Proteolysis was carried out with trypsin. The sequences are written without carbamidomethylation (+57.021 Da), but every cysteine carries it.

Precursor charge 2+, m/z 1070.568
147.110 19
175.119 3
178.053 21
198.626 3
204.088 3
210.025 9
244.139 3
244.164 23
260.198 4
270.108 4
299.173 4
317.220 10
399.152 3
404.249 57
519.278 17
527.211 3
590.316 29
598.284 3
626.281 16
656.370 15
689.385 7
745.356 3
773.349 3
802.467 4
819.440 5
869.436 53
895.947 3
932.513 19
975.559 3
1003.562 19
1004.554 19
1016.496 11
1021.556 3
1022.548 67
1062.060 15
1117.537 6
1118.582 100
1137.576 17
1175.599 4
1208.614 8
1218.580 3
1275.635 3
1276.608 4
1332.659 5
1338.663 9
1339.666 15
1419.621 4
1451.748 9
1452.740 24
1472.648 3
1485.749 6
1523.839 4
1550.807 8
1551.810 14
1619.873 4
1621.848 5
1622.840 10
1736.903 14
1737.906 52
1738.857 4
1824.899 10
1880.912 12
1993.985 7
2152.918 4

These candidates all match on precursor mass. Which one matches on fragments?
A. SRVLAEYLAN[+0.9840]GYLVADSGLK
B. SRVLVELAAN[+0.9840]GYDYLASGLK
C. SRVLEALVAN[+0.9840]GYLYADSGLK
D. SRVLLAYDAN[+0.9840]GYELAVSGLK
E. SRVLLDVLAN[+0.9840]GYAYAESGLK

Final answer: A, SRVLAEYLAN[+0.9840]GYLVADSGLK.

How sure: 99%
Labelled peaks: 244.139 = b2; 260.198 = y2; 317.220 = y3; 404.249 = y4; 519.278 = y5; 590.316 = y6; 656.370 = b6; 689.385 = y7; 802.467 = y8; 819.440 = b7; 932.513 = b8; 975.559 = a9; 1003.562 = b9; 1004.554 = y10-H2O; 1022.548 = y10; 1062.060 = precursor-NH3++; 1118.582 = b10; 1137.576 = y11; 1175.599 = b11; 1208.614 = y12; 1338.663 = b12; 1339.666 = b12 isotope; 1451.748 = b13; 1550.807 = b14; 1551.810 = b14 isotope; 1621.848 = b15; 1736.903 = b16; 1880.912 = b18; 1993.985 = b19